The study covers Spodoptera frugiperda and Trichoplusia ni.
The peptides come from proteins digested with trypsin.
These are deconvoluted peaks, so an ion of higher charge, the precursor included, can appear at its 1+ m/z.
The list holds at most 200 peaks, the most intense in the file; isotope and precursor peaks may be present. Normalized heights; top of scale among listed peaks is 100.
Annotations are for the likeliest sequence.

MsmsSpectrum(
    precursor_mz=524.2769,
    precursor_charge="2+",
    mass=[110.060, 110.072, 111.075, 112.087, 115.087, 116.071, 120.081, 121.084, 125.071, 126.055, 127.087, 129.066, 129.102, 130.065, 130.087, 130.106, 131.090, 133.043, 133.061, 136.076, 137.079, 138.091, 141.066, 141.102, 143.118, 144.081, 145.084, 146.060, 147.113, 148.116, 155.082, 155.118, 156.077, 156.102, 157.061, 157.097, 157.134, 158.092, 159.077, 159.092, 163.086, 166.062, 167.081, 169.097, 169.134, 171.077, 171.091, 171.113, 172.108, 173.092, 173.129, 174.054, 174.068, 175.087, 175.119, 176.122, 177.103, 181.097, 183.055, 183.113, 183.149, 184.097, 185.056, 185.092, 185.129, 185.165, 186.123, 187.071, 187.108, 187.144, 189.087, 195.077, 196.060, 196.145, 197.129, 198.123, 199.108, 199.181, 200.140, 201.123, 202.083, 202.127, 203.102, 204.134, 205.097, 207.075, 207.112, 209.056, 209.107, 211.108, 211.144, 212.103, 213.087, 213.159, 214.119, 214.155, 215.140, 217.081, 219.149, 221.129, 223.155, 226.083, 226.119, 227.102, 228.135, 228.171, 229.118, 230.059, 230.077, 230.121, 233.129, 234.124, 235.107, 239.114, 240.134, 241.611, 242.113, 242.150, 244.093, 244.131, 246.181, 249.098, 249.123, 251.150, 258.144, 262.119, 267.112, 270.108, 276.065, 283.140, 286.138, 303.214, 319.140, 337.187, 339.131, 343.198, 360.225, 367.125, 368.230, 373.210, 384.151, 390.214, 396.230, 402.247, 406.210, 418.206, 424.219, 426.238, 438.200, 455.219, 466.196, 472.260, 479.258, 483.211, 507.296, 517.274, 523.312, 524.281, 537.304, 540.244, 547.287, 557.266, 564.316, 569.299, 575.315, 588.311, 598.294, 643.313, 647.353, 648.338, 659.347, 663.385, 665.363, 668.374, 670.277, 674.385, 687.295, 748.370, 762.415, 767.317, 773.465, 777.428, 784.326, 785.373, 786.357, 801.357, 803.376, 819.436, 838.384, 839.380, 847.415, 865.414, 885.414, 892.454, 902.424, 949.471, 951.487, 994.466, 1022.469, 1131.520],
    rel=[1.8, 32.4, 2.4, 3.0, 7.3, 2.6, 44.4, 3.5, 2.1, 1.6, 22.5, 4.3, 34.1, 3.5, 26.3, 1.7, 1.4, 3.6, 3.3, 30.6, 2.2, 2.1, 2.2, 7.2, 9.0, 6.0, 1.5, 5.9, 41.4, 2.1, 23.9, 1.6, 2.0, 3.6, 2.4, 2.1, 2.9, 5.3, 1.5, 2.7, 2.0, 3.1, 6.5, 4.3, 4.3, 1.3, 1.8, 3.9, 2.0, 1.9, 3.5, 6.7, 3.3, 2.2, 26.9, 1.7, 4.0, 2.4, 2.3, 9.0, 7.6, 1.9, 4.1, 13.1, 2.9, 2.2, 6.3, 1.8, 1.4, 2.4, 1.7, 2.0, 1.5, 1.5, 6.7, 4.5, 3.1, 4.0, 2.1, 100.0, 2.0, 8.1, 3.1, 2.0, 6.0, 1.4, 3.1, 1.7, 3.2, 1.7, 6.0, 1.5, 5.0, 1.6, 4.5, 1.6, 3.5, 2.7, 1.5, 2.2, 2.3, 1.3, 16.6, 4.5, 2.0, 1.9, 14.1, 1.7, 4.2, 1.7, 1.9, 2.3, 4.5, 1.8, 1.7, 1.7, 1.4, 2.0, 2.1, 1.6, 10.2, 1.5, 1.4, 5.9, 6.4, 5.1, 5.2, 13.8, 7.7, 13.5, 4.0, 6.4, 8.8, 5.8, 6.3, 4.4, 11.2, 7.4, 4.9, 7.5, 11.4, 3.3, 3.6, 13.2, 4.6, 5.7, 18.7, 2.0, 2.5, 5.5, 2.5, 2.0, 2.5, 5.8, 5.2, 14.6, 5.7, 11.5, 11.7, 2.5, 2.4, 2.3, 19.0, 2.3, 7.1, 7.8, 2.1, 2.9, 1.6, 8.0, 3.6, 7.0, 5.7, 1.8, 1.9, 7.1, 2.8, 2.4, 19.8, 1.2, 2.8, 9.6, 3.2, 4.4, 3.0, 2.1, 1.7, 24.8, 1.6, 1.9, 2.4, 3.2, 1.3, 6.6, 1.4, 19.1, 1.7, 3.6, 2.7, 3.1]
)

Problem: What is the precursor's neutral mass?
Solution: From (m/z − 1.00728) × 2 we get 1046.539 Da.

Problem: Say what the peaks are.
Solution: 129.102 (y1-H2O), 130.087 (y1-NH3), 130.106 (y1-H2O 13C), 131.090 (y1-NH3 13C), 147.113 (y1), 148.116 (y1 13C), 159.092 (W immonium), 201.123 (a2), 202.127 (a2 13C), 211.108 (b2-H2O), 229.118 (b2), 230.121 (b2 13C), 258.144 (a3), 283.140 (internal GPQ), 286.138 (b3), 337.187 (y2), 406.210 (y3-H2O), 424.219 (y3), 426.238 (internal PQIS), 524.281 (p++), 537.304 (y4), 647.353 (y5-H2O), 648.338 (y5-NH3), 665.363 (y5), 762.415 (y6), 819.436 (y7)

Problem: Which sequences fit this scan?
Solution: DLGPQISW[Trp->Kynurenin]K
Probability correct: 90%

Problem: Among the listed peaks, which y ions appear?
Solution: y1, y2, y3, y4, y5, y6 and y7.

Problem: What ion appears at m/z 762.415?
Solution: The signal at m/z 762.415 corresponds to y6, namely the last 6 residues (PQISWK), charge 1+.

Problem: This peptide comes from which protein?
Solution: very-long-chain enoyl-CoA reductase (LOC126911491, A0A2H1WLT5, Spodoptera frugiperda), residues 77 to 85; number of other genes with the same peptide: 1.

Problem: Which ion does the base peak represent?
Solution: That peak, m/z 201.123, is a2: the first 2 residues (DL), charge 1+, minus CO.